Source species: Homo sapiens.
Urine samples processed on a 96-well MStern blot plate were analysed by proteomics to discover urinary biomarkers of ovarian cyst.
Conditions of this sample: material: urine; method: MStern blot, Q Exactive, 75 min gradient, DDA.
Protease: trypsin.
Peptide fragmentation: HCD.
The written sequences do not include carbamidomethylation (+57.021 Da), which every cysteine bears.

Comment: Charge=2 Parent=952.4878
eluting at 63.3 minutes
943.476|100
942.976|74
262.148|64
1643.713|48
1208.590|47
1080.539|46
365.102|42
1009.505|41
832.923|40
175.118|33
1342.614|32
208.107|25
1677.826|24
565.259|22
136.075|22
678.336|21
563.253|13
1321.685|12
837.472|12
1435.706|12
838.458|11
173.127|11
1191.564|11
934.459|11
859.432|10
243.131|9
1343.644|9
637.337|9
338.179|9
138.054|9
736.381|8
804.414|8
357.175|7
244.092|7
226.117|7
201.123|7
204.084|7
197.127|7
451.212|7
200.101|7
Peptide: QPLENLQAGDSIWIYR selected as M+1
Match confidence: high
Close rivals: n/a
Monoisotopic mass: 1901.9636 Da | Matched intensity: 66% | Protein match: Sciellin (SCEL, O95171) | Position in protein: 655-670 | Species: Homo sapiens
Ions assigned:
m/z 175.12: y1
m/z 338.18: y2
m/z 637.34: y4
m/z 837.47: y6
m/z 1009.51: y8
m/z 1080.54: y9
m/z 1208.59: y10
m/z 1321.69: y11
m/z 1435.71: y12
m/z 1677.83: y14
m/z 226.12: b2
m/z 1191.56: y10-17
m/z 208.11: b2-18
m/z 451.21: b4-17
m/z 565.26: b5-17
m/z 678.34: b6-17
m/z 934.46: b9-17
m/z 942.98: precursor-18^2
m/z 943.48: precursor-17^2
m/z 173.13: internal SI-28
m/z 200.10: internal QA
m/z 201.12: internal SI
m/z 243.13: internal LE
m/z 244.09: internal EN
m/z 357.18: internal LEN
m/z 136.08: immonium Y